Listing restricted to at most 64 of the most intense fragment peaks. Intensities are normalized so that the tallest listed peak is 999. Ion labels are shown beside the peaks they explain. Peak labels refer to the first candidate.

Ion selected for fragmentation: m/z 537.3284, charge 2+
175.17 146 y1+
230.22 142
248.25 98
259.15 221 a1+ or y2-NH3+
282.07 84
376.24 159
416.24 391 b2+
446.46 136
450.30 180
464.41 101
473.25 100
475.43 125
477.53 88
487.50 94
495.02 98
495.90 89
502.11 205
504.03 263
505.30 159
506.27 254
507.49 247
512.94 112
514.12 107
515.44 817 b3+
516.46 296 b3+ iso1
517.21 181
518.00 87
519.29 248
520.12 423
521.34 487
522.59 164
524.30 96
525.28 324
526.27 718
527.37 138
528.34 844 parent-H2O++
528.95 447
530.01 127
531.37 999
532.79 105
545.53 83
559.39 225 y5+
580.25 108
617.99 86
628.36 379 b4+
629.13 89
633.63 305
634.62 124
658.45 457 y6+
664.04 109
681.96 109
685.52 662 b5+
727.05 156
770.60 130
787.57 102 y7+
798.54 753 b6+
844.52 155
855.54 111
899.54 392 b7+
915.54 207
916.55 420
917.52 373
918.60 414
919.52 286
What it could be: {"(+229.16)-GEVLGITR": "99%"}
Calculated mass: 1072.6443 Da | Bonds covered: 7 of 7 | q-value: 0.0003 | Source protein: DNA-directed RNA polymerase III subunit RPC1 (POLR3A, O14802) | Protein positions: 1298-1305 | Taxon: Homo sapiens | Neutral mass: 1072.642 Da | Order not fixed by the main ion series: none

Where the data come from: The material is from Homo sapiens. Digestion: trypsin. Instrument: Orbitrap Fusion Lumos, CID. Fragment tolerance: 0.5 m/z.